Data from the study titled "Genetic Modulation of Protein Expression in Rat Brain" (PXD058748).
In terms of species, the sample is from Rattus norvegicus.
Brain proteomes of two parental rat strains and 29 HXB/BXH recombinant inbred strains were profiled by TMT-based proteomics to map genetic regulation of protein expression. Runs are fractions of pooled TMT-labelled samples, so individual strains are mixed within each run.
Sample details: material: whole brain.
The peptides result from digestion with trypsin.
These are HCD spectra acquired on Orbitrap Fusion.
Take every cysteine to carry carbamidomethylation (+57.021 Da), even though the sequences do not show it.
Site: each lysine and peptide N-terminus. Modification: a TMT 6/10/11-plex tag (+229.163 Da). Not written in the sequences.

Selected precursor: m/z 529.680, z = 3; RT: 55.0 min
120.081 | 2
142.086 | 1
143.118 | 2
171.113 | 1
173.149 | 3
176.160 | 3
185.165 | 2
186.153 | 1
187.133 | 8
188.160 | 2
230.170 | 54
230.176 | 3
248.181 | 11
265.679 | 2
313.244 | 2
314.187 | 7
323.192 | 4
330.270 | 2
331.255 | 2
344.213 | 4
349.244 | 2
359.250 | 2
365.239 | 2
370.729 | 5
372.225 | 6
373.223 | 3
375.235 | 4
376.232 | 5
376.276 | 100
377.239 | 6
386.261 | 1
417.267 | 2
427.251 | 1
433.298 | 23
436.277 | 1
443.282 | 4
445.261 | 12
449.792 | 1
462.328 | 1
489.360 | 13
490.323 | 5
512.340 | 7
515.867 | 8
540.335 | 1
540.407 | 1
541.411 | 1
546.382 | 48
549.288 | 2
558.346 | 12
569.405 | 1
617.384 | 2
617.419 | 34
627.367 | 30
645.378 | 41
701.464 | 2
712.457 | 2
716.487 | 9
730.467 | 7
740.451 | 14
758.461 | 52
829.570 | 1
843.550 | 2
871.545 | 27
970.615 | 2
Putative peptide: NTISLLVAGLK
Assignment confidence: secure
Modified residues: only the fixed ones
Calculated mass: 1586.0173 Da
Matched intensity: 76%
Cleavages seen: 10 of 10
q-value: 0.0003
Residues whose order the peaks leave open: none
Identified fragments:
y1: 376.276
y2: 489.360
y3: 546.382
y4: 617.419
y5: 716.487
y6: 829.570
b1: 344.213
b2: 445.261
b3: 558.346
b4: 645.378
b5: 758.461
b6: 871.545
b7: 970.615
y1-NH3: 359.250
b2-H2O: 427.251
b3-H2O: 540.335
b4-H2O: 627.367
b5-H2O: 740.451
a2: 417.267
a4: 617.384
a5: 730.467
a6: 843.550
internal VA-CO: 143.118
internal VA: 171.113
cleaved tag: 230.170